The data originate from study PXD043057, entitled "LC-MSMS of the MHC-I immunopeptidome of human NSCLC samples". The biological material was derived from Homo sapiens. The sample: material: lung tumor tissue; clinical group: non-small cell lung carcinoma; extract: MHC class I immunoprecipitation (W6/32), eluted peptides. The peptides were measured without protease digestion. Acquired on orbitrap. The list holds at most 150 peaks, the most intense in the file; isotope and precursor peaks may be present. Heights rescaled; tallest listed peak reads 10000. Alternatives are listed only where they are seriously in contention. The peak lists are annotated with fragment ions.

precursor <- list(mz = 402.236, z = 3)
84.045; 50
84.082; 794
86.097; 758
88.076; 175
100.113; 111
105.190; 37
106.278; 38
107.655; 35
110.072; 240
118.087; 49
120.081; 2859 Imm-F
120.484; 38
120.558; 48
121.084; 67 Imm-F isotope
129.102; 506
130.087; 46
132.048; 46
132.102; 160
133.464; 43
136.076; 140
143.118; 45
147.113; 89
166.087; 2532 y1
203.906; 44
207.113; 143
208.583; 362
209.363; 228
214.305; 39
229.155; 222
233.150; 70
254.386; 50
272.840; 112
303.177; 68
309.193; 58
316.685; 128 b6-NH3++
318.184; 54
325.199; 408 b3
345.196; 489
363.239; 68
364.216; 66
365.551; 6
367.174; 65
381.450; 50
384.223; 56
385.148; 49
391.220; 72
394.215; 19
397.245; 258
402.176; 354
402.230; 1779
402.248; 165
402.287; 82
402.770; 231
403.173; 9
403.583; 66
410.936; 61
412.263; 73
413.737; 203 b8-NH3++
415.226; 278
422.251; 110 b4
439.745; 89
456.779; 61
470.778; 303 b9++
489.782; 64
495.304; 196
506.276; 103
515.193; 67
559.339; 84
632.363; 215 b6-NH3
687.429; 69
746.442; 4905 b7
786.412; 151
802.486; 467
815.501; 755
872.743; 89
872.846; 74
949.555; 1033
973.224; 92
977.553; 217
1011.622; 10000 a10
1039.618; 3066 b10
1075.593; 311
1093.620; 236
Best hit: APRPARPPPVF (99%)
PTMs: none | Theoretical neutral mass: 1203.6877 Da | Backbone bonds with an ion: 5 of 10 | From protein: Maestro heat-like repeat-containing protein family member 6 (MROH6, A6NGR9) | Position in protein: 687-697 | Protein's organism: Homo sapiens